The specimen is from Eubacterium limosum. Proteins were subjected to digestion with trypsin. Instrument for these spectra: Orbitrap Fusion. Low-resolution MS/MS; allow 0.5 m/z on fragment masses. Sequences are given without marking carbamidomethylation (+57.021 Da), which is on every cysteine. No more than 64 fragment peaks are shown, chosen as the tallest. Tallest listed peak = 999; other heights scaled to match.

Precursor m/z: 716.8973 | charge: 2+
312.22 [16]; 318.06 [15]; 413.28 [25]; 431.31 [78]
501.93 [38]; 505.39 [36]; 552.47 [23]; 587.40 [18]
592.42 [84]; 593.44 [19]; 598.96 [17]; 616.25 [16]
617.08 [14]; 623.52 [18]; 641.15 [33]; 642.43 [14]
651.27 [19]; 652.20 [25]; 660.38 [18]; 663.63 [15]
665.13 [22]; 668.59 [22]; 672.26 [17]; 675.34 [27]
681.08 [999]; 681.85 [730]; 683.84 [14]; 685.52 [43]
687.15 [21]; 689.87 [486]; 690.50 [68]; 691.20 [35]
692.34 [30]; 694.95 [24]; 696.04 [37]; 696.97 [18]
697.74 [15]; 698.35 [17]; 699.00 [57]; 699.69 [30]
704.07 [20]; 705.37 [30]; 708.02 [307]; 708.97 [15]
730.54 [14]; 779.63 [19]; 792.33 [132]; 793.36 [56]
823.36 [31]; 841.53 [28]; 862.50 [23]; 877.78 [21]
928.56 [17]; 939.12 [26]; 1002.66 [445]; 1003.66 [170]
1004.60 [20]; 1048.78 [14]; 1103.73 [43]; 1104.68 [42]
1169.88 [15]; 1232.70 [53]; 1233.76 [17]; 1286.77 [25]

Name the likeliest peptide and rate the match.
ISETPLSLSSTAVK (0.99)

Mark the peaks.
413.28	b4-H2O+
431.31	b4+
501.93	y10++
505.39	y5+
552.47	y11++
592.42	y6+
593.44	y6+ isotope
705.37	y7+
708.02	precursor-H2O++
792.33	y8+
793.36	y8+ isotope
841.53	b8+
928.56	b9+
1002.66	y10+
1003.66	y10+ isotope
1103.73	y11+
1232.70	y12+
1233.76	y12+ isotope
1286.77	b13+

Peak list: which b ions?
b4, b8, b9 and b13.

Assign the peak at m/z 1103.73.
The peak at m/z 1103.73 is y11+: the last 11 residues (TPLSLSSTAVK), charge 1+.

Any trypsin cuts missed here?
None present.

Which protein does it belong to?
Glutamyl-tRNA reductase (hemA, A0ABT5UPQ9), residues 155 to 168.